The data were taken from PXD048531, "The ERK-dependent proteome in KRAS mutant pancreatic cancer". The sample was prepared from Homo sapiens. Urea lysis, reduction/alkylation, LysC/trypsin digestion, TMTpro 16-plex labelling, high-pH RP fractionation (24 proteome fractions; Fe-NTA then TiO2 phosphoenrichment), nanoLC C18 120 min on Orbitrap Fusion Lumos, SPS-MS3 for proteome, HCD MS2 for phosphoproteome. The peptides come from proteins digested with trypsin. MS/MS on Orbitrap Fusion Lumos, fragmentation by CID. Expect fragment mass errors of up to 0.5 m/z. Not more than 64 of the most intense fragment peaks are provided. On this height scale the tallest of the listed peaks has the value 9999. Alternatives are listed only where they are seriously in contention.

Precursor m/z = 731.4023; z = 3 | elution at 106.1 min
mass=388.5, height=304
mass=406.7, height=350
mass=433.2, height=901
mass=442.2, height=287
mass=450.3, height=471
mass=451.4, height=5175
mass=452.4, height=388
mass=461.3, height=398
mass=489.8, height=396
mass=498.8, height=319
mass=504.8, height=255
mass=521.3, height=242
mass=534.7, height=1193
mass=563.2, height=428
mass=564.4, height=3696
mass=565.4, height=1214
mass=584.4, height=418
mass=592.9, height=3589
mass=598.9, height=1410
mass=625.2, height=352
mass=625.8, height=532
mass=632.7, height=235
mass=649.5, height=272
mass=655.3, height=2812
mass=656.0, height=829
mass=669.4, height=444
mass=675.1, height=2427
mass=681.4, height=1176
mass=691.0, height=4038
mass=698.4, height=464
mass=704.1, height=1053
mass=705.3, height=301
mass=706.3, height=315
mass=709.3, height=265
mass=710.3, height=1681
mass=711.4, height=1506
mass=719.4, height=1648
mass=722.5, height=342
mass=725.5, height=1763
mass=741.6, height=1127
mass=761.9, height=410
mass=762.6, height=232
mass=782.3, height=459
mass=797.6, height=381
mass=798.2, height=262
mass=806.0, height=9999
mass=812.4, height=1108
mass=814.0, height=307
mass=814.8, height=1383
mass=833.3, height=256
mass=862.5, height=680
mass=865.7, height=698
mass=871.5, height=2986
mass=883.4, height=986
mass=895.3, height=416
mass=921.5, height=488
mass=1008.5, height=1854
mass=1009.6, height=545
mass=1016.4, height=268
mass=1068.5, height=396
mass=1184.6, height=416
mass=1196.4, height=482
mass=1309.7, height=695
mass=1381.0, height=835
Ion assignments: 451.4 is y1; 564.4 is y2; 812.4 is y4; 883.4 is y5; 442.2 is y5^2; 498.8 is y6^2; 433.2 is b2; 921.5 is b6; 1068.5 is b7; 534.7 is b7^2; 598.9 is b8^2; 1309.7 is b9; 655.3 is b9^2; 691.0 is b10^2; 741.6 is b11^2; 814.8 is b12^2; 806.0 is b12-H2O^2; 871.5 is b13^2 or y12-H2O^2; 725.5 is prec-H2O^3; 452.4 is y1+i; 565.4 is y2+i
Best candidate: (+304.21)-AGPFDEFQIATM(+15.99)LK(+304.21)
Confidence: 99%
Chemical formula: C88[13C]14H160N18[15N]4O28S
Calculated mass: 2191.1844 Da
Bonds covered: 9 of 13
Protein: Serine/threonine-protein kinase 26 (STK26, Q9P289)
Location: 113-126